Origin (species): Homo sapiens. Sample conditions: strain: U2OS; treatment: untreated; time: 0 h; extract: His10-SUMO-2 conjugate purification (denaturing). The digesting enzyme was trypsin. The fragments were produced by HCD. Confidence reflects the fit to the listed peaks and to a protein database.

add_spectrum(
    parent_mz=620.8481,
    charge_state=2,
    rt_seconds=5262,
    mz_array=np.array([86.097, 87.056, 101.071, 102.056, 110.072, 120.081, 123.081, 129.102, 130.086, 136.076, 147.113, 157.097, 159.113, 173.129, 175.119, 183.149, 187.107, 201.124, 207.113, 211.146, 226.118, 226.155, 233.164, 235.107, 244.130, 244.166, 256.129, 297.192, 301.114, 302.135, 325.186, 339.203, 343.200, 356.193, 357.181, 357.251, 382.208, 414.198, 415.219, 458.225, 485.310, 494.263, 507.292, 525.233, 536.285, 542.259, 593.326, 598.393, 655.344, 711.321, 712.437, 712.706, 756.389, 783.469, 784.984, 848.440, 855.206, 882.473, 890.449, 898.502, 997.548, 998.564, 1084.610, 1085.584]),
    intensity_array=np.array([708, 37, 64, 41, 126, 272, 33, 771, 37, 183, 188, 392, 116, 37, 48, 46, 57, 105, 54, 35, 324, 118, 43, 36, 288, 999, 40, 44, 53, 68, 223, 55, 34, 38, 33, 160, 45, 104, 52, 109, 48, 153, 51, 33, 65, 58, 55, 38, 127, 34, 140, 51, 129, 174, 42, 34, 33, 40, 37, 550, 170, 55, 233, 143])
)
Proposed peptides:
- [+43.0058]-LSVDANLQIPK - 99%
Elemental formula: C54H93N15O18
Calculated monoisotopic mass: 1239.6823 Da
Bonds covered: 10 of 10
Protein match: Pre-mRNA cleavage complex 2 protein Pcf11 (PCF11, O94913)
Residues: 644-654
Protein's organism: Homo sapiens
Neutral mass: 1239.682 Da
Residues the ladder does not order: none
Identified fragments:
| m/z | ion |
|---|---|
| 86.097 | L/I immonium |
| 87.056 | N immonium |
| 101.071 | Q immonium |
| 129.102 | a1 |
| 130.086 | y1-NH3 |
| 147.113 | y1 |
| 157.097 | b1 |
| 159.113 | internal SV-CO |
| 183.149 | internal IP-CO |
| 187.107 | internal SV |
| 211.146 | internal IP |
| 226.118 | b2-H2O |
| 226.155 | y2-H2O |
| 244.130 | b2 |
| 244.166 | y2 |
| 301.114 | internal DAN |
| 302.135 | internal SVD |
| 325.186 | b3-H2O |
| 339.203 | internal QIP |
| 343.200 | b3 |
| 356.193 | internal NLQ |
| 357.251 | y3 |
| 414.198 | internal DANL |
| 458.225 | b4 |
| 485.310 | y4 |
| 598.393 | y5 |
| 712.437 | y6 |
| 756.389 | b7 |
| 783.469 | y7 |
| 898.502 | y8 |
| 1084.610 | y10 |